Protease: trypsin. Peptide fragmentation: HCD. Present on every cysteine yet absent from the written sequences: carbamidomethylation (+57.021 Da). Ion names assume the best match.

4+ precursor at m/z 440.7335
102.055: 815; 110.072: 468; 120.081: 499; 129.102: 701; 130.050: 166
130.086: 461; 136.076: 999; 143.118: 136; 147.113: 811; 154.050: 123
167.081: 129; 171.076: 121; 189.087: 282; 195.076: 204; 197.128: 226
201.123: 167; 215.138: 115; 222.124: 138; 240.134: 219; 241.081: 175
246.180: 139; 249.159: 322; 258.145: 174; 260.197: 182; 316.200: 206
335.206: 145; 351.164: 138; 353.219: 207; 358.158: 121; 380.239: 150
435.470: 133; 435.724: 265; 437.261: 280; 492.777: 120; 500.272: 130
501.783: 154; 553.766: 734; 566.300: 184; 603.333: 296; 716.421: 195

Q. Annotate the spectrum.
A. 147.113: y1 +K | 260.197: y2 +L | 380.239: y6++ | 437.261: y7++ +N | 501.783: y8++ +E | 566.300: y9++ +E | 258.145: b2 +EK | 500.272: b4 +LE | 129.102: y1-H2O | 130.086: y1-NH3 | 492.777: y8-H2O++ | 240.134: b2-H2O | 353.219: b3-H2O | 102.055: a1

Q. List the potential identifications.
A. EKLEEEENLTRELK
ID confidence: 99%
Alternatives: none close

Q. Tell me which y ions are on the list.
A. y1, y2, y6, y7, y8 and y9.

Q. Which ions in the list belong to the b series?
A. b2 and b4.

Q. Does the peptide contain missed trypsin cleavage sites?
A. n = 2; after K2 and R11.